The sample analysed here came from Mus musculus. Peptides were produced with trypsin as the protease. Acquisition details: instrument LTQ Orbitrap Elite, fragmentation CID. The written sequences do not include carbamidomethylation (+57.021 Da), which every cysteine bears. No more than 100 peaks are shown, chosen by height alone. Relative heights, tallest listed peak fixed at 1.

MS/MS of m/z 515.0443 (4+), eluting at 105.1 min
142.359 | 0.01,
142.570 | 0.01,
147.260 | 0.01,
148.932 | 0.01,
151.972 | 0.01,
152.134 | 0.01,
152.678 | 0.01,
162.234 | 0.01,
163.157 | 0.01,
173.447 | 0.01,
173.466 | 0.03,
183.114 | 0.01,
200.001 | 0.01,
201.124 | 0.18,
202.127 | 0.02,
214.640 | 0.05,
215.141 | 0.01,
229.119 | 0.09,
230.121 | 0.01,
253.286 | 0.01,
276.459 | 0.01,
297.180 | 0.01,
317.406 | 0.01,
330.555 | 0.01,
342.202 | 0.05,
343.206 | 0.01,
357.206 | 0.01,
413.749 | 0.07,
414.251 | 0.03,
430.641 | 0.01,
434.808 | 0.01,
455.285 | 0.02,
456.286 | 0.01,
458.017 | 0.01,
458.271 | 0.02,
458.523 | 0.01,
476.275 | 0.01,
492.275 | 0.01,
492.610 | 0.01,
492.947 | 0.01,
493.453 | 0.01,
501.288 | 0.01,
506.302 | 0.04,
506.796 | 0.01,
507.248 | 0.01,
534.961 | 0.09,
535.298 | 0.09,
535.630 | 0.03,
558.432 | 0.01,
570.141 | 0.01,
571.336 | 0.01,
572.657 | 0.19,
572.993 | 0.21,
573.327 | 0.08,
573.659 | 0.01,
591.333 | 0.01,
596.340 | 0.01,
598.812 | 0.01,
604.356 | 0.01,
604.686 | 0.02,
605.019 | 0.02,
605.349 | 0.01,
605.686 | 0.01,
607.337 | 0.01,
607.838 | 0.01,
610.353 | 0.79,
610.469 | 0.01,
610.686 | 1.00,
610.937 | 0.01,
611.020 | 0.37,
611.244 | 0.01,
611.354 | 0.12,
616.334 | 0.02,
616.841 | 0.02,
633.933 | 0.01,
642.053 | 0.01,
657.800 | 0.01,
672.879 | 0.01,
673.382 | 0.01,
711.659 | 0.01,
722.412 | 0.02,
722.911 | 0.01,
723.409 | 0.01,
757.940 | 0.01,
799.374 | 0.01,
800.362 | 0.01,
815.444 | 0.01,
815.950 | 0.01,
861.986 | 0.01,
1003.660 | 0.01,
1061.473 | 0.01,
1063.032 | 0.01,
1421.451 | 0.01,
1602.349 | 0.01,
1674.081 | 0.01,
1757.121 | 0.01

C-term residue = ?
Arginine, i.e. R.

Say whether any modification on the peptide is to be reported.
None to report.

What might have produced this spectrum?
{"DILIQYDRTLLVADPRR": "confident"}

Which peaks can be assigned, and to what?
201.124,a2
202.127,a2 iso1
214.640,y3++
215.141,y3++ iso1
229.119,b2
230.121,b2 iso1
342.202,b3
343.206,b3 iso1
357.206,y6++
413.749,y7++
414.251,y7++ iso1
455.285,b4
456.286,b4 iso1
458.017,y15++++
458.271,y15++++ iso1
458.523,y15++++ iso2
492.275,y12+++
492.610,y12+++ iso1
492.947,y12+++ iso2
534.961,y13+++
535.298,y13+++ iso1
535.630,y13+++ iso2
572.657,y14+++
572.993,y14+++ iso1
573.327,y14+++ iso2
573.659,y14+++ iso3
607.337,b10-H2O++
607.838,b10-H2O++ iso1
610.353,y15+++
610.686,y15+++ iso1
611.020,y15+++ iso2
611.354,y15+++ iso3
616.334,b10++
616.841,b10++ iso1
672.879,b11++
673.382,b11++ iso1
722.412,b12++
722.911,b12++ iso1
723.409,b12++ iso2
757.940,b13++
815.444,b14++
815.950,b14++ iso1